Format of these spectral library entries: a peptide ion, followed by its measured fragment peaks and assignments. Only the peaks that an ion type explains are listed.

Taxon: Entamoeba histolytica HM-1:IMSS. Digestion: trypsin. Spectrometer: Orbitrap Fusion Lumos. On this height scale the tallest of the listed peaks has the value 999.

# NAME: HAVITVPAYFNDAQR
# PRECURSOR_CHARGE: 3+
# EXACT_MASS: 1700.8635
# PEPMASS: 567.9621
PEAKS
(158.092 36) = y_1-NH3+
(169.097 606) = internal PA
(175.119 226) = y_1+
(181.108 67) = a_2+
(197.127 32) = internal VP
(209.103 447) = b_2+
(262.119 36) = internal FN
(283.144 153) = internal YF-CO
(286.152 59) = y_2-NH3+
(290.161 169) = b_3-H2O+
(296.197 39) = internal VIT-H2O
(301.115 39) = internal NDA
(302.185 49) = b_6-H2O++
(303.177 72) = y_2+
(308.172 403) = b_3+
(311.139 34) = internal YF
(314.208 45) = internal VIT
(332.160 161) = internal PAY
(359.716 67) = b_7++
(374.215 470) = y_3+
(377.147 38) = internal FND
(393.260 53) = a_4+
(395.234 43) = b_8++
(421.256 300) = b_4+
(489.241 228) = y_4+
(504.292 777) = b_5-H2O+
(522.303 342) = b_5+
(541.256 297) = y_9++
(586.259 115) = y_5-NH3+
(593.377 73) = a_6+
(603.285 788) = y_5+
(603.361 612) = b_6-H2O+
(621.371 551) = b_6+
(733.327 64) = y_6-NH3+
(750.352 999) = y_6+
(771.452 36) = b_8-H2O+
(789.460 188) = b_8+
(896.393 66) = y_7-NH3+
(913.416 958) = y_7+
(952.526 48) = b_9+
(967.424 55) = y_8-NH3+
(984.452 582) = y_8+
(1081.504 587) = y_9+
P(correct): 0.99